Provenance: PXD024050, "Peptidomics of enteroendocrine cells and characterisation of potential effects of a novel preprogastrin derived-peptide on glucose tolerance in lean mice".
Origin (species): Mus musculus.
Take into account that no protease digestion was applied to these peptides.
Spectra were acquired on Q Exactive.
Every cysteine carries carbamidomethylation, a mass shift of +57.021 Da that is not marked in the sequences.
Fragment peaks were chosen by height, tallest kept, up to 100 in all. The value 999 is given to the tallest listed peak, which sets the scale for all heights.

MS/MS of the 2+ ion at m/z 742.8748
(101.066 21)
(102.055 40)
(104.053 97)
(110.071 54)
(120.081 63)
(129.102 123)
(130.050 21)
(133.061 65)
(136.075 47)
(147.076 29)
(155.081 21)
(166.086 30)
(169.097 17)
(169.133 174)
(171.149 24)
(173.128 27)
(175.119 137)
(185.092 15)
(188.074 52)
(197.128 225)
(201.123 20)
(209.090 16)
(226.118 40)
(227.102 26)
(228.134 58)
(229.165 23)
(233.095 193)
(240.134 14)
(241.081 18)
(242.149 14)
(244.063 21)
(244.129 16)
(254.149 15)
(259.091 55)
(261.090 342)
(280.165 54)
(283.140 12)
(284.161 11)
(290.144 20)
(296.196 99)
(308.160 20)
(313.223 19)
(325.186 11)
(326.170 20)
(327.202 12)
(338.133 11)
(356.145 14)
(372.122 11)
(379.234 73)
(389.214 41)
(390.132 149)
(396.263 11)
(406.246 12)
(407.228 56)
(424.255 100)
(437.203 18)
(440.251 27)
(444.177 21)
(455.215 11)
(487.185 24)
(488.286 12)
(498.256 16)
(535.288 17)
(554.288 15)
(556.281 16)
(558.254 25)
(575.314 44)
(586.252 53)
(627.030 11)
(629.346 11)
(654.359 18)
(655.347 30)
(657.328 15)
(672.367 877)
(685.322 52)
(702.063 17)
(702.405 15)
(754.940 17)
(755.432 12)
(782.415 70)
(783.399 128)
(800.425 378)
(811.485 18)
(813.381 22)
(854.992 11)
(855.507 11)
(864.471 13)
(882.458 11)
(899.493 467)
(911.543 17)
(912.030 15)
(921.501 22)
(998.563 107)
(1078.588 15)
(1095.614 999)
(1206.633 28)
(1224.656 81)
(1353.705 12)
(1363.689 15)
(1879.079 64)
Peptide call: MEEPVVQPSVVDR [0.99]
PTMs: none
Chemical formula: C63H105N17O22S
Precursor error: +0.7 ppm
Backbone bonds with an ion: 12 of 12
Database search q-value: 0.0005
Taxon: Mus musculus
Neutral mass: 1483.735 Da
Marked peaks: y(10)+ 1095.614, y(6)+ 672.367, y(8)+ 899.493, y(7)+ 800.425, b(2)+ 261.090, int(PV) 197.128, a(2)+ 233.095, int(PV-CO) 169.133, b(3)+ 390.132, y(1)+ 175.119, y(7)-NH3+ 783.399, y(9)+ 998.563, int(PVVQ) 424.255, int(PVV) 296.196, Imm-M 104.053, y(11)+ 1224.656, y(7)-H2O+ 782.415, int(VQ) 228.134, int(EE) 259.091, b(5)+ 586.252, b(6)+ 685.322, y(5)+ 575.314, y(3)+ 389.214, int(QP) 226.118, Imm-E 102.055, int(EP) 227.102, a(5)+ 558.254, b(4)+ 487.185, b(7)+ 813.381, int(EPV-H2O) 308.160, y(2)+ 290.144, int(EPV) 326.170, y(6)-H2O+ 654.359, int(EE-H2O) 241.081, int(PSVVD) 498.256, int(EP-H2O) 209.090, y(10)-NH3+ 1078.588, int(PS) 185.092, a(6)+ 657.328, int(EEP) 356.145, int(VVQ) 327.202, y(4)+ 488.286, y(12)+ 1353.705, int(VQP) 325.186, int(PSV) 284.161, int(EEP-H2O) 338.133, int(EEPV) 455.215, b(3)-H2O+ 372.122